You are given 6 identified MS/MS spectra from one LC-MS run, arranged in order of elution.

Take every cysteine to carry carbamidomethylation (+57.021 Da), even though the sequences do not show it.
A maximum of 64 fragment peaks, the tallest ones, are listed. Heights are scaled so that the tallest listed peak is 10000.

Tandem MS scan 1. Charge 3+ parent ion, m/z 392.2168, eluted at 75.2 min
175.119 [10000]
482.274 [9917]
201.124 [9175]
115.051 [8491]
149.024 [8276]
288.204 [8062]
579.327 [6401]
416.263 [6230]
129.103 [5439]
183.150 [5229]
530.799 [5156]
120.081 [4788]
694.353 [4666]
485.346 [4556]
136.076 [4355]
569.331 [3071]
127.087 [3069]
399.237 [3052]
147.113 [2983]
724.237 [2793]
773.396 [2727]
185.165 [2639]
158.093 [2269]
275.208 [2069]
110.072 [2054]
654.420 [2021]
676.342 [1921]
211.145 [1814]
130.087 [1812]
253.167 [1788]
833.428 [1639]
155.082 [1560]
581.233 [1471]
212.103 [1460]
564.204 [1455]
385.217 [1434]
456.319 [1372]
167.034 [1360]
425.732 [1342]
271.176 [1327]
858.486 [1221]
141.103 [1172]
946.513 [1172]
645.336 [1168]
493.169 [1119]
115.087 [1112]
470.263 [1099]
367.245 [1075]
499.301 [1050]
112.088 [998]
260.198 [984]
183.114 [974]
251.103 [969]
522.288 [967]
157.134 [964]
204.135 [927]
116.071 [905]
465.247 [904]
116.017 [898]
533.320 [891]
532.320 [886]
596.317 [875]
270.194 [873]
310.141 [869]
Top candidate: GGPLRDYQIR - 99%
Elemental formula: C51H83N17O15; Matched intensity: 57%
Peak identities:
175.119 [10000] [y1]
482.274 [9917] [y7 2+]
201.124 [9175] [unassigned]
115.051 [8491] [b2]
149.024 [8276] [unassigned]
288.204 [8062] [y2]
579.327 [6401] [y4]
416.263 [6230] [y3]
129.103 [5439] [unassigned]
183.150 [5229] [int(PL-CO)]
530.799 [5156] [y8 2+]
120.081 [4788] [unassigned]
694.353 [4666] [y5]
485.346 [4556] [unassigned]
136.076 [4355] [imm Y]
569.331 [3071] [unassigned]
127.087 [3069] [int(GP-CO)]
399.237 [3052] [y3-NH3]
147.113 [2983] [unassigned]
724.237 [2793] [unassigned]
773.396 [2727] [int(PLRDYQ)]
185.165 [2639] [unassigned]
158.093 [2269] [y1-NH3]
275.208 [2069] [unassigned]
110.072 [2054] [unassigned]
654.420 [2021] [unassigned]
676.342 [1921] [y5-H2O]
211.145 [1814] [int(PL)]
130.087 [1812] [unassigned]
253.167 [1788] [unassigned]
833.428 [1639] [y6-NH3]
155.082 [1560] [int(GP)]
581.233 [1471] [unassigned]
212.103 [1460] [b3]
564.204 [1455] [unassigned]
385.217 [1434] [int(LRD)]
456.319 [1372] [unassigned]
167.034 [1360] [unassigned]
425.732 [1342] [y6 2+]
271.176 [1327] [y2-NH3]
858.486 [1221] [unassigned]
141.103 [1172] [unassigned]
946.513 [1172] [y7-NH3]
645.336 [1168] [int(PLRDY)]
493.169 [1119] [unassigned]
115.087 [1112] [unassigned]
470.263 [1099] [unassigned]
367.245 [1075] [int(PLR)]
499.301 [1050] [unassigned]
112.088 [998] [imm R-NH3]
260.198 [984] [unassigned]
183.114 [974] [unassigned]
251.103 [969] [unassigned]
522.288 [967] [y8-NH3 2+]
157.134 [964] [unassigned]
204.135 [927] [unassigned]
116.071 [905] [unassigned]
465.247 [904] [unassigned]
116.017 [898] [unassigned]
533.320 [891] [unassigned]
532.320 [886] [unassigned]
596.317 [875] [b6]
270.194 [873] [y2-H2O]
310.141 [869] [unassigned]

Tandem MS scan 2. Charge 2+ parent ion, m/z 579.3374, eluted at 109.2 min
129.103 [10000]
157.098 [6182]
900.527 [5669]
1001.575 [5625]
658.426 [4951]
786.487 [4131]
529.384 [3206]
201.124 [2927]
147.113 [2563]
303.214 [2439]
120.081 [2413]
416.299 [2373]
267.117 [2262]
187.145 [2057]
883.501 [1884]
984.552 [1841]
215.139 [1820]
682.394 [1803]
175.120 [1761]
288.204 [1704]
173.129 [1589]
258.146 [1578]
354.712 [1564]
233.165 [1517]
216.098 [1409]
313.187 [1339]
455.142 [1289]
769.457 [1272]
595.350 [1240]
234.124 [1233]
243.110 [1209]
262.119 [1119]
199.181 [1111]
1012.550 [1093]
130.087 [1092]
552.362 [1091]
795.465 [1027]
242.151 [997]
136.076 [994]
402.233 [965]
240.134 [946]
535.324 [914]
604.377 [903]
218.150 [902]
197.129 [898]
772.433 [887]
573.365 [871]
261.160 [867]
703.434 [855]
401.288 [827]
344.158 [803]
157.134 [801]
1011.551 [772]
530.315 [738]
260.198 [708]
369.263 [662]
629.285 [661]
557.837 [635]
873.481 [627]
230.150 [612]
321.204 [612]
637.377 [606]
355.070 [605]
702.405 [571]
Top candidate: [Carbamyl]-LTNQELLRK - 99%
Elemental formula: C49H88N16O16; Matched intensity: 55%
Peak identities:
129.103 [10000] [a1]
157.098 [6182] [b1]
900.527 [5669] [y7]
1001.575 [5625] [y8]
658.426 [4951] [y5]
786.487 [4131] [y6]
529.384 [3206] [y4]
201.124 [2927] [unassigned]
147.113 [2563] [y1]
303.214 [2439] [y2]
120.081 [2413] [unassigned]
416.299 [2373] [y3]
267.117 [2262] [unassigned]
187.145 [2057] [unassigned]
883.501 [1884] [y7-NH3]
984.552 [1841] [y8-NH3]
215.139 [1820] [unassigned]
682.394 [1803] [unassigned]
175.120 [1761] [unassigned]
288.204 [1704] [unassigned]
173.129 [1589] [unassigned]
258.146 [1578] [b2]
354.712 [1564] [unassigned]
233.165 [1517] [unassigned]
216.098 [1409] [int(TN)]
313.187 [1339] [unassigned]
455.142 [1289] [unassigned]
769.457 [1272] [y6-NH3]
595.350 [1240] [unassigned]
234.124 [1233] [unassigned]
243.110 [1209] [int(NQ)]
262.119 [1119] [unassigned]
199.181 [1111] [unassigned]
1012.550 [1093] [unassigned]
130.087 [1092] [y1-NH3]
552.362 [1091] [unassigned]
795.465 [1027] [unassigned]
242.151 [997] [unassigned]
136.076 [994] [unassigned]
402.233 [965] [unassigned]
240.134 [946] [b2-H2O]
535.324 [914] [unassigned]
604.377 [903] [unassigned]
218.150 [902] [unassigned]
197.129 [898] [unassigned]
772.433 [887] [unassigned]
573.365 [871] [unassigned]
261.160 [867] [unassigned]
703.434 [855] [unassigned]
401.288 [827] [unassigned]
344.158 [803] [int(TNQ)]
157.134 [801] [unassigned]
1011.551 [772] [unassigned]
530.315 [738] [unassigned]
260.198 [708] [unassigned]
369.263 [662] [unassigned]
629.285 [661] [b5]
557.837 [635] [unassigned]
873.481 [627] [unassigned]
230.150 [612] [a2]
321.204 [612] [y5-NH3 2+]
637.377 [606] [unassigned]
355.070 [605] [unassigned]
702.405 [571] [unassigned]

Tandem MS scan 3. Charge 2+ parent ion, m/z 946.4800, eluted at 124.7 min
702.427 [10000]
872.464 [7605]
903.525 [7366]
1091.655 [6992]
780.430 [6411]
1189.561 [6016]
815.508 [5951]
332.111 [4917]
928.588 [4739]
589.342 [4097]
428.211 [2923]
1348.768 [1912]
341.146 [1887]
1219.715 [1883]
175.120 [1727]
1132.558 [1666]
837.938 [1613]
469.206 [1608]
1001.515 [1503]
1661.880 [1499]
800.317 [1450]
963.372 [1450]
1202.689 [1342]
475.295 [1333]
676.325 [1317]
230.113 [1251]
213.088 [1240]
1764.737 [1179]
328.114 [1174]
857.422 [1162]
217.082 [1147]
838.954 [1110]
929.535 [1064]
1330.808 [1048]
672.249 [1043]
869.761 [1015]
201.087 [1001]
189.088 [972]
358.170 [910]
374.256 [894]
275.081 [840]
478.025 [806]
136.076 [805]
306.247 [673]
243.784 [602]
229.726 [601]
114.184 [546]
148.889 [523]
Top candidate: SEDPDQQYLILNTARK with an M+1 precursor - 90%
Elemental formula: C81H131N23O29; Matched intensity: 57%
Peak identities:
702.427 [10000] [y6]
872.464 [7605] [unassigned]
903.525 [7366] [unassigned]
1091.655 [6992] [y9]
780.430 [6411] [y13 2+]
1189.561 [6016] [unassigned]
815.508 [5951] [y7]
332.111 [4917] [b3]
928.588 [4739] [y8]
589.342 [4097] [y5]
428.211 [2923] [unassigned]
1348.768 [1912] [unassigned]
341.146 [1887] [int(PDQ)]
1219.715 [1883] [y10]
175.120 [1727] [unassigned]
1132.558 [1666] [unassigned]
837.938 [1613] [y14 2+]
469.206 [1608] [int(PDQQ)]
1001.515 [1503] [unassigned]
1661.880 [1499] [unassigned]
800.317 [1450] [b7]
963.372 [1450] [b8]
1202.689 [1342] [y10-NH3]
475.295 [1333] [y4]
676.325 [1317] [unassigned]
230.113 [1251] [unassigned]
213.088 [1240] [int(DP)]
1764.737 [1179] [unassigned]
328.114 [1174] [int(DPD)]
857.422 [1162] [unassigned]
217.082 [1147] [b2]
838.954 [1110] [unassigned]
929.535 [1064] [unassigned]
1330.808 [1048] [unassigned]
672.249 [1043] [b6]
869.761 [1015] [unassigned]
201.087 [1001] [unassigned]
189.088 [972] [a2]
358.170 [910] [unassigned]
374.256 [894] [y3]
275.081 [840] [unassigned]
478.025 [806] [unassigned]
136.076 [805] [imm Y]
306.247 [673] [unassigned]
243.784 [602] [unassigned]
229.726 [601] [unassigned]
114.184 [546] [unassigned]
148.889 [523] [unassigned]

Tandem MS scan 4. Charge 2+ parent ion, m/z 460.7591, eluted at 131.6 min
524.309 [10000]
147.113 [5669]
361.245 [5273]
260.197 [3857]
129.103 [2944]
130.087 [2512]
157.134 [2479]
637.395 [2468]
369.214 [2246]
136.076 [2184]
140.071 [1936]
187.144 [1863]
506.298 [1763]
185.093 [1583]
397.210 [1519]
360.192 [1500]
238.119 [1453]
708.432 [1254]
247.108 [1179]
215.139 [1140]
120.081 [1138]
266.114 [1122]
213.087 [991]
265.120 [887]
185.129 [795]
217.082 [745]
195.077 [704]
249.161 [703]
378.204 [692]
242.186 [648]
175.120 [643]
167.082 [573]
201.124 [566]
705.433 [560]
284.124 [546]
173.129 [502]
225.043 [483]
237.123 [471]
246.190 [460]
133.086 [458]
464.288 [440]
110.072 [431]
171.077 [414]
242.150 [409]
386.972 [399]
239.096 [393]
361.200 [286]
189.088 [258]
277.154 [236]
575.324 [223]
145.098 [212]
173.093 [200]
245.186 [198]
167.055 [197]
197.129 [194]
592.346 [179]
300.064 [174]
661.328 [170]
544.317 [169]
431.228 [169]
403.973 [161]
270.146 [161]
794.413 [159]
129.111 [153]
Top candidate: [Gln->pyro-Glu]-QTALYTLK - 99%
Elemental formula: C43H69N9O13; Matched intensity: 80%
Peak identities:
524.309 [10000] [y4]
147.113 [5669] [y1]
361.245 [5273] [y3]
260.197 [3857] [y2]
129.103 [2944] [y1-H2O]
130.087 [2512] [y1-NH3]
157.134 [2479] [int(AL-CO)]
637.395 [2468] [y5]
369.214 [2246] [a4]
136.076 [2184] [imm Y]
140.071 [1936] [unassigned]
187.144 [1863] [int(TL-CO)]
506.298 [1763] [y4-H2O]
185.093 [1583] [a2]
397.210 [1519] [b4]
360.192 [1500] [int(LYT-H2O)]
238.119 [1453] [unassigned]
708.432 [1254] [y6]
247.108 [1179] [int(YT-H2O)]
215.139 [1140] [int(TL)]
120.081 [1138] [unassigned]
266.114 [1122] [b3-H2O]
213.087 [991] [b2]
265.120 [887] [int(YT)]
185.129 [795] [int(AL)]
217.082 [745] [unassigned]
195.077 [704] [b2-H2O]
249.161 [703] [int(LY-CO)]
378.204 [692] [int(LYT)]
242.186 [648] [y2-H2O]
175.120 [643] [unassigned]
167.082 [573] [unassigned]
201.124 [566] [unassigned]
705.433 [560] [unassigned]
284.124 [546] [b3]
173.129 [502] [unassigned]
225.043 [483] [unassigned]
237.123 [471] [int(YT-CO)]
246.190 [460] [unassigned]
133.086 [458] [unassigned]
464.288 [440] [unassigned]
110.072 [431] [unassigned]
171.077 [414] [unassigned]
242.150 [409] [unassigned]
386.972 [399] [unassigned]
239.096 [393] [unassigned]
361.200 [286] [unassigned]
189.088 [258] [unassigned]
277.154 [236] [int(LY)]
575.324 [223] [unassigned]
145.098 [212] [int(TA-CO)]
173.093 [200] [int(TA)]
245.186 [198] [unassigned]
167.055 [197] [unassigned]
197.129 [194] [int(TL-H2O)]
592.346 [179] [unassigned]
300.064 [174] [unassigned]
661.328 [170] [unassigned]
544.317 [169] [unassigned]
431.228 [169] [unassigned]
403.973 [161] [unassigned]
270.146 [161] [unassigned]
794.413 [159] [unassigned]
129.111 [153] [unassigned]

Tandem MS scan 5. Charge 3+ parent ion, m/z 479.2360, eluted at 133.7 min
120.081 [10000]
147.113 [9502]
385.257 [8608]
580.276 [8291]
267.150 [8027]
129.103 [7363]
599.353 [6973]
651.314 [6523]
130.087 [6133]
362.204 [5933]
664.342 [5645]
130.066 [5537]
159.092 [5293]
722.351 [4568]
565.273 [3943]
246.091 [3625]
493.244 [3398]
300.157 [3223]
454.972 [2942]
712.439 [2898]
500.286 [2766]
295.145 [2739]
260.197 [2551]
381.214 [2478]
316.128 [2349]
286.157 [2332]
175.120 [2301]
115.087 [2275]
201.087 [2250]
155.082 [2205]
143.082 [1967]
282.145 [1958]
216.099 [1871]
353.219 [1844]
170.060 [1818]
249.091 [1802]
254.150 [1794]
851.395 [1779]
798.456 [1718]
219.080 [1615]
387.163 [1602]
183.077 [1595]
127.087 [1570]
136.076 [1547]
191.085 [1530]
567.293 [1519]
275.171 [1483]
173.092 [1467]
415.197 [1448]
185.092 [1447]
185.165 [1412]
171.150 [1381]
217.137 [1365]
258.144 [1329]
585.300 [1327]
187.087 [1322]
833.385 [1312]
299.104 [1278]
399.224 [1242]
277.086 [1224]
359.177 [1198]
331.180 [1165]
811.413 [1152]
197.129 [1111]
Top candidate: EAVVWEAASMSQK - 99%
Elemental formula: C62H98N16O21S; Matched intensity: 43%
Peak identities:
120.081 [10000] [unassigned]
147.113 [9502] [y1]
385.257 [8608] [unassigned]
580.276 [8291] [y5]
267.150 [8027] [unassigned]
129.103 [7363] [y1-H2O]
599.353 [6973] [unassigned]
651.314 [6523] [y6]
130.087 [6133] [y1-NH3]
362.204 [5933] [y3]
664.342 [5645] [unassigned]
130.066 [5537] [unassigned]
159.092 [5293] [imm W]
722.351 [4568] [y7]
565.273 [3943] [unassigned]
246.091 [3625] [unassigned]
493.244 [3398] [y4]
300.157 [3223] [b3]
454.972 [2942] [unassigned]
712.439 [2898] [unassigned]
500.286 [2766] [unassigned]
295.145 [2739] [unassigned]
260.197 [2551] [unassigned]
381.214 [2478] [b4-H2O]
316.128 [2349] [unassigned]
286.157 [2332] [unassigned]
175.120 [2301] [unassigned]
115.087 [2275] [unassigned]
201.087 [2250] [b2]
155.082 [2205] [unassigned]
143.082 [1967] [unassigned]
282.145 [1958] [b3-H2O]
216.099 [1871] [unassigned]
353.219 [1844] [unassigned]
170.060 [1818] [unassigned]
249.091 [1802] [unassigned]
254.150 [1794] [unassigned]
851.395 [1779] [y8]
798.456 [1718] [unassigned]
219.080 [1615] [unassigned]
387.163 [1602] [int(WEA)]
183.077 [1595] [b2-H2O]
127.087 [1570] [unassigned]
136.076 [1547] [unassigned]
191.085 [1530] [unassigned]
567.293 [1519] [b5-H2O]
275.171 [1483] [y2]
173.092 [1467] [a2]
415.197 [1448] [int(VWE)]
185.092 [1447] [unassigned]
185.165 [1412] [unassigned]
171.150 [1381] [unassigned]
217.137 [1365] [unassigned]
258.144 [1329] [y2-NH3]
585.300 [1327] [b5]
187.087 [1322] [unassigned]
833.385 [1312] [y8-H2O]
299.104 [1278] [unassigned]
399.224 [1242] [b4]
277.086 [1224] [unassigned]
359.177 [1198] [unassigned]
331.180 [1165] [unassigned]
811.413 [1152] [unassigned]
197.129 [1111] [unassigned]

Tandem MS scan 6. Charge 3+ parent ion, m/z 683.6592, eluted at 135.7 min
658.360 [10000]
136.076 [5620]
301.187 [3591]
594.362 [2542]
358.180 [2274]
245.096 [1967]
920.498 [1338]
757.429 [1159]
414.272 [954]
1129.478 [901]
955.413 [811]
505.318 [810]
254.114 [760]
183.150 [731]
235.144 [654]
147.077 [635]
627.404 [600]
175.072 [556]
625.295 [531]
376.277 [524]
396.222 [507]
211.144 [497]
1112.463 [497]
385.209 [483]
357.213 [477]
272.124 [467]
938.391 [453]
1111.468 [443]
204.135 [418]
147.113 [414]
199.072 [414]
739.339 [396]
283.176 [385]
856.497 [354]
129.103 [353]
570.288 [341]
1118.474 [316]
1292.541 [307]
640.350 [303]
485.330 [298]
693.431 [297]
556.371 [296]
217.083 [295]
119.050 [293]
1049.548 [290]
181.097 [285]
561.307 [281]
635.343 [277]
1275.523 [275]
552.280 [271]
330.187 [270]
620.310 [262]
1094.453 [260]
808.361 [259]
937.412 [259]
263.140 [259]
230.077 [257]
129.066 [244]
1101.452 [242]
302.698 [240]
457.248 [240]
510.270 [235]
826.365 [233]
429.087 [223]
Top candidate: SSPLGQNDNSEYVPM[Oxidation]LPGK - 99%
Elemental formula: C87H137N23O32S; Matched intensity: 84%
Peak identities:
658.360 [10000] [y6]
136.076 [5620] [imm Y]
301.187 [3591] [y3]
594.362 [2542] [y6-CH4SO]
358.180 [2274] [int(PM[Oxidation]L)]
245.096 [1967] [int(PM[Oxidation])]
920.498 [1338] [y8]
757.429 [1159] [y7]
414.272 [954] [y4]
1129.478 [901] [b11]
955.413 [811] [unassigned]
505.318 [810] [unassigned]
254.114 [760] [b3-H2O]
183.150 [731] [int(PL-CO)]
235.144 [654] [int(YV-CO)]
147.077 [635] [a2]
627.404 [600] [unassigned]
175.072 [556] [b2]
625.295 [531] [int(PLGQND)]
376.277 [524] [unassigned]
396.222 [507] [int(PLGQ)]
211.144 [497] [int(PL)]
1112.463 [497] [b11-H2O isotope]
385.209 [483] [b4]
357.213 [477] [a4]
272.124 [467] [b3]
938.391 [453] [unassigned]
1111.468 [443] [b11-H2O]
204.135 [418] [y2]
147.113 [414] [y1]
199.072 [414] [int(SE-H2O)]
739.339 [396] [unassigned]
283.176 [385] [y3-H2O]
856.497 [354] [y8-CH4SO]
129.103 [353] [y1-H2O]
570.288 [341] [b6]
1118.474 [316] [unassigned]
1292.541 [307] [b12]
640.350 [303] [unassigned]
485.330 [298] [unassigned]
693.431 [297] [y7-CH4SO]
556.371 [296] [unassigned]
217.083 [295] [int(SE)]
119.050 [293] [unassigned]
1049.548 [290] [unassigned]
181.097 [285] [unassigned]
561.307 [281] [y5]
635.343 [277] [unassigned]
1275.523 [275] [b12-NH3]
552.280 [271] [b6-H2O]
330.187 [270] [unassigned]
620.310 [262] [unassigned]
1094.453 [260] [unassigned]
808.361 [259] [unassigned]
937.412 [259] [unassigned]
263.140 [259] [int(YV)]
230.077 [257] [int(ND)]
129.066 [244] [unassigned]
1101.452 [242] [unassigned]
302.698 [240] [unassigned]
457.248 [240] [int(VPM[Oxidation]L)]
510.270 [235] [int(PLGQN)]
826.365 [233] [unassigned]
429.087 [223] [unassigned]

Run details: The sample was taken from Homo sapiens. The sample: strain: HEK293T; material: cells; method: Q Exactive, data-dependent MS/MS. Cleavage enzyme: trypsin. MS/MS fragmentation: HCD.